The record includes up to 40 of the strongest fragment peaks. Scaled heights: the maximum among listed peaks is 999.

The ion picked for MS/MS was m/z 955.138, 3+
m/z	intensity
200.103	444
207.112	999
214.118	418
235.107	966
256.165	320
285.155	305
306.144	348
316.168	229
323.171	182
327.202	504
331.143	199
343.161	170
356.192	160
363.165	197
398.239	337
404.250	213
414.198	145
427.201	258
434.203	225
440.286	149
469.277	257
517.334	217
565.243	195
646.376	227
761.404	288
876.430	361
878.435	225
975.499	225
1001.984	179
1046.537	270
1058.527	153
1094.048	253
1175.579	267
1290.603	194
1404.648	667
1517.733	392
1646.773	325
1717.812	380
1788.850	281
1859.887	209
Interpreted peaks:
y3: 404.250
y4: 517.334
y5: 646.376
y6: 761.404
y7: 876.430
y8: 975.499
y9: 1046.537
y10: 1175.579
y11: 1290.603
y12: 1404.648
y13: 1517.733
y14: 1646.773
y15: 1717.812
y16: 1788.850
y17: 1859.887
b2: 235.107
b3: 306.144
b4: 434.203
b5: 565.243
b11-17: 1058.527
a2: 207.112
AQ internal: 200.103
AAA internal: 214.118
ALA internal: 256.165
AAAA internal: 285.155
MLA internal: 316.168
ALAA internal: 327.202
AQM internal: 331.143
IND internal: 343.161
YAQ internal: 363.165
Proposed peptide: AYAQMLALAAAAAEINDEAVDDELKEK 99%
Mods: none
Chemical formula: C123H199N31O45S
Monoisotopic mass: 2862.3957 Da
Matched intensity: 83%
Bond coverage: 19 of 26
Species: Methanothermobacter thermautotrophicus
Precursor neutral mass: 2862.392 Da
Order taken from the database: A1-Y2, L6-A10, K25-K27

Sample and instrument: Conditions of this sample: organism: SEM1b microbial consortium (Ruminiclostridium thermocellum, Coprothermobacter proteolyticus, Methanothermobacter thermautotrophicus and others); material: cells from culture; medium: spruce cellulose medium; time: 13 h. Digestion protease: trypsin. Setup: Q Exactive, HCD.